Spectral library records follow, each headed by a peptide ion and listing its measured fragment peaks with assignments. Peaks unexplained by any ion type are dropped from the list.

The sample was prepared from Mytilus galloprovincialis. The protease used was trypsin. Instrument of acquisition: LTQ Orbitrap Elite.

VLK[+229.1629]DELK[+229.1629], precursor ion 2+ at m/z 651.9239
185.165 47 a2
230.170 999 whole tag
376.276 362 y1
489.360 238 y2
542.422 44 a3
545.848 51 y5²⁺
570.417 124 b3
586.378 52 int LK[+229.1629]D
600.391 42 y3-H2O
618.403 305 y3
685.445 349 b4
715.413 50 y4-H2O
733.430 237 y4
786.491 142 a5
814.487 321 b5
899.577 98 a6
927.570 86 b6
1203.767 87 y6
1302.840 540 p
Confidence in the match: almost certain

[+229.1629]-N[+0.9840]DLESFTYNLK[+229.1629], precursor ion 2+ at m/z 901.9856
120.080 76 immonium F
136.076 70 immonium Y
230.170 999 whole tag
345.197 664 b1
358.161 32 int DLE
376.276 247 y1
460.224 457 b2
489.359 138 y2
545.314 76 a3
573.307 87 b3
603.403 172 y3
674.355 100 a4
702.350 288 b4
761.387 56 a5
766.466 92 y4
771.371 77 b5-H2O
789.383 240 b5
867.511 62 y5
908.453 164 a6
936.448 150 b6
1009.501 55 a7
1014.571 49 y6
1019.483 59 b7-H2O
1037.490 163 b7
1172.560 81 a8
1200.549 63 b8
1314.595 30 b9
1343.724 44 y9
1458.758 65 y10
Confidence in the match: almost certain

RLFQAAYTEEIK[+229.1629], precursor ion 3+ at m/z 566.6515
102.055 167 immonium E
120.081 65 immonium F
136.075 898 immonium Y
203.102 135 int TE-CO
213.087 53 int TE-H2O
230.170 431 whole tag
231.097 134 int TE
241.081 44 int EE-H2O
253.166 49 b2-NH3
259.092 44 int EE
270.192 60 b2
376.275 999 y1
389.266 54 a3
417.260 165 b3
460.252 139 int LFQA
489.359 551 y2
517.324 107 a4
528.292 78 b4-NH3
545.318 384 b4
588.361 435 a5
599.329 72 b5-NH3
600.391 87 y3-H2O
616.355 521 b5
618.402 398 y3
659.398 787 a6
670.367 78 b6-NH3
687.393 687 b6
729.435 84 y4-H2O
747.445 193 y4
822.461 452 a7
848.491 117 y5
850.457 221 b7
923.505 109 a8
933.492 129 b8-H2O
951.497 48 b8
1052.547 156 a9
1080.549 115 b9
1181.590 124 a10
1209.587 73 b10
Confidence in the match: almost certain

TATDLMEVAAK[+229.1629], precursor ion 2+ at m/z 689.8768
104.053 61 immonium M
145.097 653 a2
155.082 79 b2-H2O
173.092 701 b2
189.088 46 int TD-CO
199.071 46 int TD-H2O
201.124 219 int DL-CO
217.082 277 int TD
217.137 144 int LM-CO
229.119 151 int DL
230.170 444 whole tag
233.096 73 int ME-CO
245.132 45 int LM
256.129 106 b3-H2O
261.090 257 int ME
270.109 157 int ATD-H2O
274.140 56 b3
288.119 121 int ATD
300.156 32 int EVA
312.156 118 int TDL-H2O
330.166 221 int TDL
360.159 89 int DLM
371.157 190 b4-H2O
374.175 37 int LME
376.276 490 y1
389.167 282 b4
401.204 53 int ATDL
447.313 619 y2
474.256 100 a5
484.240 102 b5-H2O
502.252 49 b5
518.351 999 y3
615.284 31 b6-H2O
617.419 529 y4
633.289 38 b6
728.452 77 y5-H2O
746.462 428 y5
877.501 304 y6
990.580 43 y7
Confidence in the match: almost certain